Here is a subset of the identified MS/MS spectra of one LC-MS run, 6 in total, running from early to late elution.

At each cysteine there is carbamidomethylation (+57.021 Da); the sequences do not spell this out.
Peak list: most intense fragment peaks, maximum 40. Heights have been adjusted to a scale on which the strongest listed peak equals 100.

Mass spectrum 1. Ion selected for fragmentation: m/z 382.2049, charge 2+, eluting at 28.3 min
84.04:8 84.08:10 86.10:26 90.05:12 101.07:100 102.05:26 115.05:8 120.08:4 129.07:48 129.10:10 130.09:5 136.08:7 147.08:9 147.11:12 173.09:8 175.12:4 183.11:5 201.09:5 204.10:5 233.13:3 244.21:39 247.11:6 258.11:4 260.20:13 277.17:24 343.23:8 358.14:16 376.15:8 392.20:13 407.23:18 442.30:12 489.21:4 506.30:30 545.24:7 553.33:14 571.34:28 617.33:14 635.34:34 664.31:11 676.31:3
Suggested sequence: GAEVM[Oxidation]LK
P(correct): 0.99
Chemical formula: C32H58N8O11S
Calculated monoisotopic mass: 762.3946 Da
Explained intensity: 72%
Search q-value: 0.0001
Identified fragments: 84.04 immonium E-H2O; 84.08 immonium K-NH3; 86.10 immonium L/I; 101.07 a2; 102.05 immonium E; 129.07 b2; 129.10 y1-H2O; 130.09 y1-NH3; 147.11 y1; 173.09 int(AE-CO); 201.09 int(AE); 247.11 int(VM[Oxidation]); 258.11 b3; 260.20 y2; 343.23 y3-CH4SO; 358.14 int(EVM[Oxidation]-H2O); 376.15 int(EVM[Oxidation]); 407.23 y3; 442.30 y4-CH4SO; 506.30 y4; 571.34 y5-CH4SO; 617.33 y5-H2O; 635.34 y5

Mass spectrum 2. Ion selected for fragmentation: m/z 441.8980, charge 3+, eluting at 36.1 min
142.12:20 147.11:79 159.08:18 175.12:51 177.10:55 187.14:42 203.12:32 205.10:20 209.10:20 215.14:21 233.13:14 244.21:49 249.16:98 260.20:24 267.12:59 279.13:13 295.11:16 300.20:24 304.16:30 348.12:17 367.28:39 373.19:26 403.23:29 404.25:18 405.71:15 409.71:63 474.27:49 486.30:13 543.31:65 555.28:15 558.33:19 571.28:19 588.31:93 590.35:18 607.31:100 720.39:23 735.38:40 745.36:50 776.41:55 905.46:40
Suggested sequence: ITGFEGESVKEK
P(correct): 0.99
Chemical formula: C58H94N14O21
Calculated monoisotopic mass: 1322.6718 Da
Explained intensity: 19%
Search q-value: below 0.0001
Identified fragments: 147.11 y1; 187.14 a2; 215.14 b2; 404.25 y3; 555.28 y10 2+; 590.35 y5; 776.41 y7; 905.46 y8
Another precursor seems to contribute: M[Oxidation]FNAVER (2+), giving 175.12 y1; 295.11 b2; 304.16 y2; 403.23 y3; 474.27 y4; 588.31 y5; 735.38 y6

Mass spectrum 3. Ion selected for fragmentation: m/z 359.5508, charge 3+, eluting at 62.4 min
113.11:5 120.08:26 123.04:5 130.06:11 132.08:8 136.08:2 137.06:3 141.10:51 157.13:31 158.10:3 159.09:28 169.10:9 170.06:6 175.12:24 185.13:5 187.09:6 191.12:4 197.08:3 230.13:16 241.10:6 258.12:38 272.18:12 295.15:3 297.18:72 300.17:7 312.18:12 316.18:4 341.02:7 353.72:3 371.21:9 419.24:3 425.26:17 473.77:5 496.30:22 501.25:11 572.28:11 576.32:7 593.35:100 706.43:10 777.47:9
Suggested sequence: IWAIPAIHR
P(correct): 0.99
Chemical formula: C52H81N15O10
Calculated monoisotopic mass: 1075.6291 Da
Explained intensity: 81%
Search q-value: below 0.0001
Identified fragments: 141.10 int(PA-CO); 157.13 int(AI-CO); 159.09 immonium W; 169.10 int(PA); 175.12 y1; 185.13 int(AI); 230.13 int(WA-CO); 258.12 int(WA); 272.18 a2; 295.15 y2-NH3; 297.18 y5 2+; 300.17 b2; 312.18 y2; 353.72 y6 2+; 371.21 b3; 419.24 int(PAIH); 425.26 y3; 473.77 y8-NH3 2+; 496.30 y4; 576.32 y5-NH3; 593.35 y5; 706.43 y6; 777.47 y7

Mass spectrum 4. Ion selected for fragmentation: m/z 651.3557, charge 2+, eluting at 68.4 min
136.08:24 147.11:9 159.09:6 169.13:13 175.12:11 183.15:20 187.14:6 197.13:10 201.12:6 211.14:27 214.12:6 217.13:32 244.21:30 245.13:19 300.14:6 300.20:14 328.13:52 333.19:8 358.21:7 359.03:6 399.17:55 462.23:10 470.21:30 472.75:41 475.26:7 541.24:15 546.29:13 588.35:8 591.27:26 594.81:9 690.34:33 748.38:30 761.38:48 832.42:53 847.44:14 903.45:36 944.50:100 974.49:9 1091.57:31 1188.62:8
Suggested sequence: IPFPVCITQAR
P(correct): 0.99
Chemical formula: C59H96N16O15S
Calculated monoisotopic mass: 1300.6962 Da
Explained intensity: 37%
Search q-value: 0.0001
Identified fragments: 175.12 y1; 183.15 a2; 211.14 b2; 358.21 b3; 472.75 y8 2+; 475.26 y4; 546.29 y9 2+; 588.35 y5; 594.81 y10 2+; 748.38 y6; 847.44 y7; 944.50 y8; 1091.57 y9; 1188.62 y10

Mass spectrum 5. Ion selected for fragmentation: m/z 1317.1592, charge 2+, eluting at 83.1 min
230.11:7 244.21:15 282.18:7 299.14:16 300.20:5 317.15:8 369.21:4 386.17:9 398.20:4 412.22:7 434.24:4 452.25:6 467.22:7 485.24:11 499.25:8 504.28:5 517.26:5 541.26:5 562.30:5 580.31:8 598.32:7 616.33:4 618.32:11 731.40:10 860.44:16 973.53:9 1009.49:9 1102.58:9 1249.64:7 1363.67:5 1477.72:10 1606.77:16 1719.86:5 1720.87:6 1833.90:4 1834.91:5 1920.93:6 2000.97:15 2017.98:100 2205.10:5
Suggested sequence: ISTQSVPSNIENNFEIEINTLDR
P(correct): 0.99
Chemical formula: C112H181N31O42
Calculated monoisotopic mass: 2632.2980 Da
Explained intensity: 79%
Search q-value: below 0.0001
Identified fragments: 230.11 int(TQ); 299.14 int(PSN); 317.15 int(STQ); 398.20 int(VPSN); 412.22 b4-H2O; 499.25 b5-H2O; 504.28 y4; 517.26 b5; 541.26 int(PSNIE); 598.32 b6-H2O; 616.33 b6; 618.32 y5; 731.40 y6; 860.44 y7; 973.53 y8; 1009.49 y17 2+; 1102.58 y9; 1249.64 y10; 1363.67 y11; 1477.72 y12; 1606.77 y13; 1719.86 y14; 1720.87 y14 isotope; 1833.90 y15; 1834.91 y15 isotope; 1920.93 y16; 2000.97 y17-NH3; 2017.98 y17

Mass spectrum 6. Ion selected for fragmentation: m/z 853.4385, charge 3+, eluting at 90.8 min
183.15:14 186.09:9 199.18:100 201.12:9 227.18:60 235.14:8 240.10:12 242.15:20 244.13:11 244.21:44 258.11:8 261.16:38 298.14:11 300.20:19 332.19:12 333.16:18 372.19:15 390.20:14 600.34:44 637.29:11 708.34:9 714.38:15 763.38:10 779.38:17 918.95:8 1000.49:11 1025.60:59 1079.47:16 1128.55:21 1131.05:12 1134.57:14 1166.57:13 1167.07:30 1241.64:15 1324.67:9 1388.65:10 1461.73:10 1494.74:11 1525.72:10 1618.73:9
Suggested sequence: ILANFVEFVHM[Oxidation]LGEEVNPLENK
P(correct): 0.99
Chemical formula: C116H180N28O35S
Calculated monoisotopic mass: 2557.2887 Da
Explained intensity: 62%
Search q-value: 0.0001
Identified fragments: 186.09 int(AN); 199.18 a2; 227.18 b2; 244.13 y2-NH3; 261.16 y2; 333.16 int(ANF); 372.19 y3-H2O; 390.20 y3; 600.34 y5; 714.38 y6; 763.38 y13 2+; 1000.49 y17 2+; 1128.55 y10; 1131.05 y19 2+; 1134.57 y20-CH4SO 2+; 1166.57 y20 2+; 1167.07 y20 2+ isotope; 1241.64 y11; 1324.67 y12-CH4SO; 1388.65 y12; 1461.73 y13-CH4SO; 1525.72 y13

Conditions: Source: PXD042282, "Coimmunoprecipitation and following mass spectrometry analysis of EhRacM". organism=Entamoeba histolytica HM-1:IMSS. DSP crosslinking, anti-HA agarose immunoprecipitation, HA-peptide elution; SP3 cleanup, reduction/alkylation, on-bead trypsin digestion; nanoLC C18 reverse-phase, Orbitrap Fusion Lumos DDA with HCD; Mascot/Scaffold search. The sample: strain: HM-1:IMSS; material: trophozoites; genotype: empty vector (pEhEx-HA mock); treatment: DSP crosslinking; medium: BIS medium; extract: anti-HA co-immunoprecipitation eluate. The digesting enzyme was trypsin. Spectra from Orbitrap Fusion Lumos.